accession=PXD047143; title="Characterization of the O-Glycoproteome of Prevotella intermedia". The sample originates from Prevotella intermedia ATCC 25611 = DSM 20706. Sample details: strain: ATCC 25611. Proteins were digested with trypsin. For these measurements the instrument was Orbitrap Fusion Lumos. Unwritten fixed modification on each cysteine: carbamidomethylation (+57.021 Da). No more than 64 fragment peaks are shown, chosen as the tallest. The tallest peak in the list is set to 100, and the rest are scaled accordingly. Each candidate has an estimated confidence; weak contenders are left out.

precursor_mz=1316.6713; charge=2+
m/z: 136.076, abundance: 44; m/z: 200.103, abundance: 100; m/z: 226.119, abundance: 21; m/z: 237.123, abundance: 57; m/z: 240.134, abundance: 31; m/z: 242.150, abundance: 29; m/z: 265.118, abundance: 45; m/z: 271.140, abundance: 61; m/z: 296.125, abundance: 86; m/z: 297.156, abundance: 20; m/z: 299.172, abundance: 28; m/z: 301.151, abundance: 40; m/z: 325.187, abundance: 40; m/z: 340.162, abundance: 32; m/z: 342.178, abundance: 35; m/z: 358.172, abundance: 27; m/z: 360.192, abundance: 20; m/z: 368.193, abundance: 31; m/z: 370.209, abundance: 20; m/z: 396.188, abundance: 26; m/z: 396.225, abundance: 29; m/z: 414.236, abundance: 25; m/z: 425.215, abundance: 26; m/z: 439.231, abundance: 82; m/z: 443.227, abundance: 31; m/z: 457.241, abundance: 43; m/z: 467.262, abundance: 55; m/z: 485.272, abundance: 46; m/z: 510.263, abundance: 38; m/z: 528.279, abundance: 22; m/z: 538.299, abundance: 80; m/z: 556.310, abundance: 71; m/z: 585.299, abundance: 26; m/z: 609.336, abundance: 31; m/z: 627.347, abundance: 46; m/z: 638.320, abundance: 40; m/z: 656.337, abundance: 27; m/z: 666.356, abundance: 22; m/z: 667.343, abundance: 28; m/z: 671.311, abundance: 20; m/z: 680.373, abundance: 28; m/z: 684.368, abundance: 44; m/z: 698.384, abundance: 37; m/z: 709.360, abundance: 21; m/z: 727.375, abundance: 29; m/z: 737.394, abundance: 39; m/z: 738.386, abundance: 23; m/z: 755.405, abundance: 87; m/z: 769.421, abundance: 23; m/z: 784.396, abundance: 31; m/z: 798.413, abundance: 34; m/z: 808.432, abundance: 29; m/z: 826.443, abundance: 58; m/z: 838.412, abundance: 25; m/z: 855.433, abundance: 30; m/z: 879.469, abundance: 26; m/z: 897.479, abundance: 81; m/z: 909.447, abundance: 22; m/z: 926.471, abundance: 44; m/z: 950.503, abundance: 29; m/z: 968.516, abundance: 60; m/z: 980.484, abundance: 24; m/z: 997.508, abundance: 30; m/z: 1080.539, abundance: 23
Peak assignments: 296.13 (y2 +YN); 638.32 (y5 +QLT); 1080.54 (y10); 200.10 (b2 +AQ); 271.14 (b3 +A); 358.17 (b4 +S); 457.24 (b5 +V); 556.31 (b6 +V); 684.37 (b7 +Q); 755.41 (b8 +A); 826.44 (b9 +A); 897.48 (b10 +A); 968.52 (b11 +A); 340.16 (b4-H2O); 439.23 (b5-H2O); 538.30 (b6-H2O); 666.36 (b7-H2O); 667.34 (b7-NH3); 737.39 (b8-H2O); 738.39 (b8-NH3); 808.43 (b9-H2O); 879.47 (b10-H2O); 950.50 (b11-H2O); 237.12 (internal TY-CO); 242.15 (internal QL); 265.12 (internal TY); 299.17 (internal VQA); 301.15 (internal TAQ); 342.18 (internal QAAA); 370.21 (internal VQAA); 414.24 (internal SVVQ); 136.08 (imm Y)
Interpretation: AQASVVQAAAALNSAQAQAATAQLTYN
Confidence: confident, 99%
Cleavages seen: 13 of 26; Measured neutral mass: 2631.328 Da; Stretches of unproven order: A1-Q2, L12-A17, Q18-A22, Q23-T25, Y26-N27